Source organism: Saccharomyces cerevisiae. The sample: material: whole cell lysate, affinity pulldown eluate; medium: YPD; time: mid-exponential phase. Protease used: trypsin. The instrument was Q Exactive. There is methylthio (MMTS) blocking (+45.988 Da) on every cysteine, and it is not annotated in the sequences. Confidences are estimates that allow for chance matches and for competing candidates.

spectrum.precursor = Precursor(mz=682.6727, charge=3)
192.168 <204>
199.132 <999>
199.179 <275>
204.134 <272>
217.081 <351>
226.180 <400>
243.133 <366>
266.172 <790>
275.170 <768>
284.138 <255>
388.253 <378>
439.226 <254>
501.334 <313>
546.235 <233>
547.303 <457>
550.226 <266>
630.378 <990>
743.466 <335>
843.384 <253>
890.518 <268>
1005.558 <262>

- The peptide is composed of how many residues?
  It has 18 residues.

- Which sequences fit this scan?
  SESQYLEGFDFLELIAGK
Posterior probability: 99%

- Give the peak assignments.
  630.38 (y6), 275.17 (y3), 388.25 (y4), 243.13 (internal LE), 217.08 (b2), 743.47 (y7), 501.33 (y5), 204.13 (y2), 1005.56 (y9)